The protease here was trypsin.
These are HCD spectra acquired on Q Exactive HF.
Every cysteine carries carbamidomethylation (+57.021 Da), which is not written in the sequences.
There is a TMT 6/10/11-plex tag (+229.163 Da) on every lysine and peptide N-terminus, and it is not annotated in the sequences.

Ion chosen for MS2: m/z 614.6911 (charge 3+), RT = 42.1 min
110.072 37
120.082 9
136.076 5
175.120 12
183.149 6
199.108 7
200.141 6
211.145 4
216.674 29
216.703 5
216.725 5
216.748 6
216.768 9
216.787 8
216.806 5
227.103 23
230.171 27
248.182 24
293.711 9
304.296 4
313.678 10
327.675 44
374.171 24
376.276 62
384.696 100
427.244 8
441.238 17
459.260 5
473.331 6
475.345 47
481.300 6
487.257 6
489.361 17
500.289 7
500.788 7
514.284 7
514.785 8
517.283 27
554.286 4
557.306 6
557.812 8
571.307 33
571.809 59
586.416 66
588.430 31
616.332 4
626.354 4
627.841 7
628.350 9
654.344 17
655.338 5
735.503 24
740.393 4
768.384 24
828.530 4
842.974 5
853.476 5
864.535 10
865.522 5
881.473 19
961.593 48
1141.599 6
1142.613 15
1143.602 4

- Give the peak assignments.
  b5++ 384.696
y1 376.276
y6 961.593
y2 475.345
b4++ 327.675
imm(H) 110.072
y3 588.430
b3 517.283
whole tag 230.171
y4 735.503
b5 768.384
int. PEF 374.171
int. PE 227.103
b6 881.473
b6++ 441.238
b4 654.344
y5 864.535
imm(F) 120.082
int. PE-CO 199.108
int. LPEF 487.257
int. LP-CO 183.149
y6++ 481.300
a6 853.476
int. LP 211.145
b8++ 554.286
a5 740.393

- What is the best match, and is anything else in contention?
  DTAHNLPEFIVK, probability 0.99

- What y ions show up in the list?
  y1, y2, y3, y4, y5 and y6.

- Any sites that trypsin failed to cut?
  No.

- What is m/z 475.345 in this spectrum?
  At m/z 475.345 the ion is y2, which denotes the last 2 residues (VK), charge 1+.

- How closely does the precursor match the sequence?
  Calc. m/z 614.6890, error +3.4 ppm.